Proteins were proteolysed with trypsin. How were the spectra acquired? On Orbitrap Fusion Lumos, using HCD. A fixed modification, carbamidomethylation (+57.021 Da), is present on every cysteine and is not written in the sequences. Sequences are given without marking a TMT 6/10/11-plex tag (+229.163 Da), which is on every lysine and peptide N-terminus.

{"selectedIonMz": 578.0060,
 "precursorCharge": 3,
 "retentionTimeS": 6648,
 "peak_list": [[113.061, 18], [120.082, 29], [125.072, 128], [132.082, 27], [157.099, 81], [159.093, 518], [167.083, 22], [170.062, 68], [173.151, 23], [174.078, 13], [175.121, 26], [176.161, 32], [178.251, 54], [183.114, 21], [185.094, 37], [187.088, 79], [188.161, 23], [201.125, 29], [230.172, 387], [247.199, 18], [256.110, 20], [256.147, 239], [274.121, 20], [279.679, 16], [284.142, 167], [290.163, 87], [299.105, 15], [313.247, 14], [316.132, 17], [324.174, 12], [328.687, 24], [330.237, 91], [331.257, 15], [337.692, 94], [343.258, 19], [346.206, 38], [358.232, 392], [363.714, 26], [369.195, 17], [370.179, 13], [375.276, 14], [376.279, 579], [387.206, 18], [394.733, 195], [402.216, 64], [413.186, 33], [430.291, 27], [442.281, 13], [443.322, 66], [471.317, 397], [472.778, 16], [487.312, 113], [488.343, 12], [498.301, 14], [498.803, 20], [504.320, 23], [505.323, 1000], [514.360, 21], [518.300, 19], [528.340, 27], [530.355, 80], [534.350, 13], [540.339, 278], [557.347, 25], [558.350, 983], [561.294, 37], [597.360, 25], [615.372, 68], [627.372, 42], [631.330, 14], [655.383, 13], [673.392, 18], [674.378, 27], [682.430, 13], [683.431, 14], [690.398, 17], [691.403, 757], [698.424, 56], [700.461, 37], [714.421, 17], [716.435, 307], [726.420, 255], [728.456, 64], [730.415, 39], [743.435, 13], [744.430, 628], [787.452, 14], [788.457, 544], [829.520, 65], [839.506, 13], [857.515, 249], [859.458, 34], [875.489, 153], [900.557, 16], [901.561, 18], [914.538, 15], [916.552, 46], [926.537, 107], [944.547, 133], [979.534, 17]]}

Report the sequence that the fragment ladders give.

For precursor m/z 578.0060 and charge 3+: neutral mass 1730.996 Da.

y series from the C-terminal end, starting value H2O + H+ (19.018):
y1 376.279: +357.261 = K(+229.16)
y2 505.323: +129.044 = E
y3 691.403: +186.080 = W
y4 788.457: +97.054 = P
y5 875.489: +87.032 = S
Spacing between the final y ion and MH+: 856.51 = residues not identified by this step

b series, reading in from the N-terminus, initial value a proton (1.007):
b1 358.232: +357.225 = Q with the terminal +229.16
b2 471.317: +113.085 = L/I
b3 558.350: +87.033 = S
b4 744.430: +186.080 = W
b5 857.515: +113.085 = L/I
b6 944.547: +87.032 = S

Matched to QLSWLSPWEK, 1730.976 Da calc. The mass differences alone cannot distinguish L from I.

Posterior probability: 99%
Labelled peaks: 505.323 (y2) | 558.350 (b3) | 691.403 (y3) | 744.430 (b4) | 376.279 (y1) | 788.457 (y4) | 159.093 (Imm-W) | 471.317 (b2) | 358.232 (b1) | 230.172 (whole tag) | 716.435 (a4) | 540.339 (b3-H2O) | 726.420 (b4-H2O) | 857.515 (b5) | 256.147 (int(PW-CO)) | 394.733 (y4²⁺) | 284.142 (int(PW)) | 875.489 (y5) | 944.547 (b6) | 487.312 (y2-H2O) | 926.537 (b6-H2O) | 337.692 (y3-NH3²⁺) | 330.237 (a1) | 157.099 (int(SP-CO)) | 530.355 (a3) | 443.322 (a2) | 829.520 (a5) | 916.552 (a6) | 346.206 (y3²⁺) | 185.094 (int(SP)) | 413.186 (int(PWE)) | 201.125 (int(LS)) | 674.378 (y3-NH3) | 167.083 (int(SP-H2O)) | 183.114 (int(LS-H2O)) | 256.110 (int(SW-H2O)) | 274.121 (int(SW)) | 673.392 (y3-H2O) | 387.206 (int(LSW)) | 369.195 (int(LSW-H2O)) | 316.132 (int(WE)) | 839.506 (b5-H2O)